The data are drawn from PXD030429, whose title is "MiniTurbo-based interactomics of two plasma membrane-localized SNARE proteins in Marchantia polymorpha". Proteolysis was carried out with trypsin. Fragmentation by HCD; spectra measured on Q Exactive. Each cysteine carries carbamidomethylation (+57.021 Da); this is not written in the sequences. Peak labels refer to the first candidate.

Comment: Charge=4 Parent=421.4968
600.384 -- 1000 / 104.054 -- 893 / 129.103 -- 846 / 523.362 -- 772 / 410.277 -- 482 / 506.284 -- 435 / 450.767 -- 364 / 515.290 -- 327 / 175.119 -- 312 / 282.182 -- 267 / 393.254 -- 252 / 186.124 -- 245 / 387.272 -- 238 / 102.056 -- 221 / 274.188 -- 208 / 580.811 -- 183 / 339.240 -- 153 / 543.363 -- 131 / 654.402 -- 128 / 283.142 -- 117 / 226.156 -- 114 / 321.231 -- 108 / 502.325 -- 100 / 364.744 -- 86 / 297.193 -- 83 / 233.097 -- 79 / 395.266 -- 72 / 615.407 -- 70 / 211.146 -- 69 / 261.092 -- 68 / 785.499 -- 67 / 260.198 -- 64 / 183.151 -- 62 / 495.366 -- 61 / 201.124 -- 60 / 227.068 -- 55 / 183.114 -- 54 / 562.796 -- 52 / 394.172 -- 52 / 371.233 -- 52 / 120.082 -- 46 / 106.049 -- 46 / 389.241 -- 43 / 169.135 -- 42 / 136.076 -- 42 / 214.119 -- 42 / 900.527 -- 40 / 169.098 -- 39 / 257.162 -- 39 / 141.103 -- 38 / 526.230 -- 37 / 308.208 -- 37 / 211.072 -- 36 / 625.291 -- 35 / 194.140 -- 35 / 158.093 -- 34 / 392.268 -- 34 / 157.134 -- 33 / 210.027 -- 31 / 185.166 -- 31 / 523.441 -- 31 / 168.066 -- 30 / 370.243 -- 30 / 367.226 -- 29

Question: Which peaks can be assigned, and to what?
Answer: 175.119 y1, 274.188 y2, 387.272 y3, 194.140 y3 2+, 543.363 y5, 600.384 y6, 364.744 y7 2+, 785.499 y8, 393.254 y8 2+, 900.527 y9, 450.767 y9 2+, 515.290 y10 2+, 580.811 y11 2+, 226.156 b2, 339.240 b3, 410.277 b4, 523.362 b5, 654.402 b6, 158.093 y1-NH3, 257.162 y2-NH3, 370.243 y3-NH3, 506.284 y10-H2O 2+, 321.231 b3-H2O, 392.268 b4-H2O, 495.366 a5, 183.151 PL-CO internal, 186.124 GK internal, 211.146 PL internal, 214.119 GGV internal, 233.097 ME-CO internal, 261.092 ME internal, 282.182 PLA internal, 395.266 PLAL internal, 102.056 immonium E, 104.054 immonium M

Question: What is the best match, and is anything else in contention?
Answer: KPLALMEDGKGGVLVR - 0.99

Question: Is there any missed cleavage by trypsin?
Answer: Uncut after K10; total 1.

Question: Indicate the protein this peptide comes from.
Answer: Kinesin motor domain-containing protein (AXG93_4413s1040, A0A176W369), residues 180 to 195.

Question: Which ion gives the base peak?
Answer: m/z 600.384 is labelled y6, which refers to the last 6 residues (GGVLVR), charge 1+.

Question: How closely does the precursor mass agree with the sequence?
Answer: From the calculated m/z, 421.4960, an error of +1.9 ppm follows.